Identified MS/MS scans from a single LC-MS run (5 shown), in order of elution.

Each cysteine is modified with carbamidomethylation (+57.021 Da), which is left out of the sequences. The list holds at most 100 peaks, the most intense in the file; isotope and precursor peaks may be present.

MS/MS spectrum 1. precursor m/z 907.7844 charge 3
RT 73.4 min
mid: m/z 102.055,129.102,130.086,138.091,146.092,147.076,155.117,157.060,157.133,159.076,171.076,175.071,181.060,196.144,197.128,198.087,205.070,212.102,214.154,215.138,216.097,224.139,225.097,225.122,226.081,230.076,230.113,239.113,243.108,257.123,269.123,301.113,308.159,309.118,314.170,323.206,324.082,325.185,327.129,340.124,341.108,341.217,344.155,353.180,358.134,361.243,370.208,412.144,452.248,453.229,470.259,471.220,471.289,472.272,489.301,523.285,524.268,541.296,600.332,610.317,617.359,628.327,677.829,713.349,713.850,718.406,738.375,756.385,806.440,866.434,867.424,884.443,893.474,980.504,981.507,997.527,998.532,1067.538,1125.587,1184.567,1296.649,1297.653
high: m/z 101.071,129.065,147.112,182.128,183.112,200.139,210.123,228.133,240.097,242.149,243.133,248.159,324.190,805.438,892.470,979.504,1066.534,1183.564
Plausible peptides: {"QVLEASQQLQNDALN[Deamidated]SSSSTQQLTK as its M+2 isotope": "good, 85%"}
Chemical formula: C111H187N33O46; Precursor neutral mass: 2720.331 Da (M+2 peak)
Interpreted peaks:
y1	147.112
y2	248.159
y3	361.243
y4	489.301
y5	617.359
y6	718.406
y7	805.438
y8	892.470
y9	979.504
y10	1066.534
b2	228.133
b3	341.217
b4	470.259
b5	541.296
b6	628.327
b7	756.385
b8	884.443
b9	997.527
b10	1125.587
y1-H2O	129.102
y1-NH3	130.086
y4-H2O	471.289
y4-NH3	472.272
y5-NH3	600.332
b2-H2O	210.123
b3-H2O	323.206
b3-NH3	324.190
b4-H2O	452.248
b4-NH3	453.229
b5-H2O	523.285
b5-NH3	524.268
b6-H2O	610.317
b7-H2O	738.375
b8-H2O	866.434
b8-NH3	867.424
a1	101.071
a2	200.139
internal-SS-CO	147.076
internal-SS-H2O	157.060
internal-AS	159.076
internal-SS	175.071
internal-LT-H2O	197.128
internal-SQ-H2O	198.087
internal-TQ-H2O	212.102
internal-QL-CO	214.154
internal-LT	215.138
internal-SQ	216.097
internal-LE-H2O	225.122
internal-ND	230.076
internal-TQ	230.113
internal-QL	242.149
internal-QN	243.108
internal-LE	243.133
internal-QQ	257.123
internal-NDA	301.113
internal-LEA	314.170
internal-SQQ	344.155
internal-QND	358.134
internal-QQL	370.208
internal-LQND	471.220
Imm-E	102.055
y7 13C	806.440
y8 13C	893.474
y9 13C	980.504
y9 13C2	981.507
b9 13C	998.532
y10 13C	1067.538

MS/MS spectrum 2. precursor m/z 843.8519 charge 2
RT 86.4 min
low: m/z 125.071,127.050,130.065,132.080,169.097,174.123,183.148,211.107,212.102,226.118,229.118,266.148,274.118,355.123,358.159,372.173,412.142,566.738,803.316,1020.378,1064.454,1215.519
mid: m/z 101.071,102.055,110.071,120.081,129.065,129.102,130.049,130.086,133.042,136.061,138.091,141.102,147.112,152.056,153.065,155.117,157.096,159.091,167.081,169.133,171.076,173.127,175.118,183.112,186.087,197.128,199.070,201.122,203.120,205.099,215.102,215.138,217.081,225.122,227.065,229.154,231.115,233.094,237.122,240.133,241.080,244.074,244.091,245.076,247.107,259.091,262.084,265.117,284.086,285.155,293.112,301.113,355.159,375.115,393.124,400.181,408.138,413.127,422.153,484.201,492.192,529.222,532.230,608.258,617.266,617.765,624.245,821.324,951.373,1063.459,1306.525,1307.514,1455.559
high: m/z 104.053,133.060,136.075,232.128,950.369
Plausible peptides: {"VGQDEYEELCTMVN": "firm, 99%"}
Chemical formula: C69H107N17O28S2; Precursor error: -1.2 ppm; Precursor neutral mass: 1685.689 Da; Termini: one end was not made by the enzyme
Interpreted peaks:
y1	133.060
y2	232.128
y5	624.245
b2	157.096
b3	285.155
b4	400.181
b5	529.222
b7	821.324
b8	950.369
b9	1063.459
b12	1455.559
y2-NH3	215.102
b7-H2O	803.316
b11-H2O	1306.525
a2	129.102
internal-GQD	301.113
internal-EEL	372.173
internal-CTM-H2O	375.115
internal-CTM	393.124
internal-DEY	408.138
internal-EYE	422.153
internal-CTMV	492.192
Imm-Q	101.071
Imm-E	102.055
Imm-M	104.053
Imm-C(cam)	133.042
Imm-Y	136.075
b8 13C	951.373
b9 13C	1064.454

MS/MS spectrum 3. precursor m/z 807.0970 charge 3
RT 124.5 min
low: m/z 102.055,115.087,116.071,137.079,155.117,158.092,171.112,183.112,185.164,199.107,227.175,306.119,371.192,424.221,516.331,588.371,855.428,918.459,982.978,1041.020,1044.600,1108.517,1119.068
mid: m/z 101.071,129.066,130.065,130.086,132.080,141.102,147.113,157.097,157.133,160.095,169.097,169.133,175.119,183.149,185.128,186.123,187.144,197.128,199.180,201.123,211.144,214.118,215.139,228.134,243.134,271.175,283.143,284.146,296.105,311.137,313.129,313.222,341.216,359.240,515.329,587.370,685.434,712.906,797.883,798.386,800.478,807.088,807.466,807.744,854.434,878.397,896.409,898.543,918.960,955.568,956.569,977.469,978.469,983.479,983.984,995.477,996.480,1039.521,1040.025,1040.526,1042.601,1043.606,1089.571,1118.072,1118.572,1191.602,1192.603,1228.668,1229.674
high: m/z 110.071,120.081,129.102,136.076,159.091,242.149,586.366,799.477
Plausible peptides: {"IIGEHGDSSVPVWSGVNVAGVALR": "firm, 99%"}
Chemical formula: C107H171N31O33; Precursor error: +1.5 ppm; Precursor neutral mass: 2418.269 Da; Termini: one end was not made by the enzyme
Interpreted peaks:
y1	175.119
y3	359.240
y5	515.329
y6	586.366
y7	685.434
y8	799.477
y9	898.543
y10	955.568
y11	1042.601
y12	1228.668
y14²⁺	712.906
b2	227.175
b9	896.409
b10	995.477
b12	1191.602
y1-NH3	158.092
y2-NH3	271.175
b9-H2O	878.397
b10-H2O	977.469
a2	199.180
internal-VAG	228.134
internal-GVAL	341.216
internal-SSVP	371.192
Imm-E	102.055
Imm-H	110.071
Imm-W	159.091
Imm-W 13C	160.095
y5 13C	516.331
y6 13C	587.370
y6 13C2	588.371
y8 13C	800.478
y10 13C	956.569
b10-H2O 13C	978.469
b10 13C	996.480
y11 13C	1043.606
b12 13C	1192.603
y12 13C	1229.674

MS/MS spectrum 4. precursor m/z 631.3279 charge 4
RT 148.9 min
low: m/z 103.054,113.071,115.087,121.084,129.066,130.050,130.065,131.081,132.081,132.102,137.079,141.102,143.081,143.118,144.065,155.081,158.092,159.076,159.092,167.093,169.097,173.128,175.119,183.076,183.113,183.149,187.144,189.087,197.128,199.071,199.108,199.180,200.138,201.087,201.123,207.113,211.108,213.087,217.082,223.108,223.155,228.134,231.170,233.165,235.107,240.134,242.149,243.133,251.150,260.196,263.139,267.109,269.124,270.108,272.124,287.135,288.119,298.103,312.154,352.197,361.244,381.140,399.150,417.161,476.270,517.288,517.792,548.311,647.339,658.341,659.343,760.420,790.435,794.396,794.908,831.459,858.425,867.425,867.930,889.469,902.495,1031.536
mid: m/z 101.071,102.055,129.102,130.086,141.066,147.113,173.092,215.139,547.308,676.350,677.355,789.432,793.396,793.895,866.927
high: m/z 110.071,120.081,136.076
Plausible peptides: {"GTQVTLHLKEEAYDFLEADTLK as its M+1 isotope": "good, 90%"}
Chemical formula: C113H177N27O38; Precursor neutral mass: 2521.282 Da (M+1 peak)
Interpreted peaks:
y1	147.113
y2	260.196
y3	361.244
y4	476.270
y5	547.308
y6	676.350
y7	789.432
b2	159.076
b3	287.135
b14²⁺	793.396
b15²⁺	866.927
y1-H2O	129.102
y1-NH3	130.086
y6-H2O	658.341
b2-H2O	141.066
b3-H2O	269.124
b3-NH3	270.108
a2	131.081
internal-EA-CO	173.092
internal-VT-CO	173.128
internal-EA-H2O	183.076
internal-VT-H2O	183.113
internal-TL-CO	187.144
internal-DT-CO	189.087
internal-TL-H2O	197.128
internal-DT-H2O	199.071
internal-QV-CO	200.138
internal-EA	201.087
internal-VT	201.123
internal-AY-CO	207.113
internal-TL	215.139
internal-DT	217.082
internal-LH-CO	223.155
internal-QV	228.134
internal-AY	235.107
internal-LE	243.133
internal-LH	251.150
internal-ADT	288.119
internal-TLH	352.197
internal-EADT	417.161
Imm-Q	101.071
Imm-E	102.055
Imm-H	110.071
Imm-F	120.081
Imm-Y	136.076
Imm-F 13C	121.084
Imm-Y 13C	137.079
y5 13C	548.311
y6-H2O 13C	659.343
y6 13C	677.355
y7 13C	790.435
b14²⁺ 13C	793.895
b14²⁺ 13C2	794.396
b15²⁺ 13C	867.425
b15²⁺ 13C2	867.930

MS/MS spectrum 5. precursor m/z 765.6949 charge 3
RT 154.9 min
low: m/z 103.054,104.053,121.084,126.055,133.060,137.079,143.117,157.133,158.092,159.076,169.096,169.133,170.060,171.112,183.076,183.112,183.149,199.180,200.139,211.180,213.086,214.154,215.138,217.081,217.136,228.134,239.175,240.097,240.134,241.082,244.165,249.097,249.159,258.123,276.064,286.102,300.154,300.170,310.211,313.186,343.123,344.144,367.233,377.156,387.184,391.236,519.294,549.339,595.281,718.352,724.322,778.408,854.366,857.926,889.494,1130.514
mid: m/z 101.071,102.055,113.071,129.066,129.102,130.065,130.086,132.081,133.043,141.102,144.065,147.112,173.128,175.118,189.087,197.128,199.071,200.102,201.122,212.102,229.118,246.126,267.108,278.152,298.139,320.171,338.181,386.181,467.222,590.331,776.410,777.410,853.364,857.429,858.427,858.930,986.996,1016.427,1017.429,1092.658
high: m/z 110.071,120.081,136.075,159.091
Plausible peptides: {"SIHEQEEYLDCLWAQIMK as its M+2 isotope": "firm, 99%"}
Chemical formula: C101H153N25O32S2; Precursor neutral mass: 2294.063 Da (M+2 peak)
Interpreted peaks:
y1	147.112
y2	278.152
y3	391.236
y4	519.294
y5	590.331
y6	776.410
y7	889.494
b2	201.122
b3	338.181
b4	467.222
b5	595.281
b6	724.322
b7	853.364
b8	1016.427
y1-H2O	129.102
y1-NH3	130.086
b2-H2O	183.112
b3-H2O	320.171
a2	173.128
internal-AQI	313.186
internal-WAQ	386.181
Imm-Q	101.071
Imm-E	102.055
Imm-M	104.053
Imm-H	110.071
Imm-C(cam)	133.043
Imm-Y	136.075
Imm-W	159.091
Imm-Y 13C	137.079
internal-WAQ 13C	387.184
y6 13C	777.410
y6 13C2	778.408
b7 13C	854.366
b8 13C	1017.429

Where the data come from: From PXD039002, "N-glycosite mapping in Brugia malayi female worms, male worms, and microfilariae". Source species: Brugia malayi. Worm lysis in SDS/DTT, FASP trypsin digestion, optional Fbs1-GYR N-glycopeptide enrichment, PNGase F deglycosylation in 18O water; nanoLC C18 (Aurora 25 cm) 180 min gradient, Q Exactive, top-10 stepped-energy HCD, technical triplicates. Sample conditions: material: microfilariae; time: microfilariae; treatment: PNGase F deglycosylation in 18O water; extract: total tryptic peptides (no enrichment). The enzyme used for digestion was trypsin. Precursors were fragmented using HCD; instrument: Q Exactive.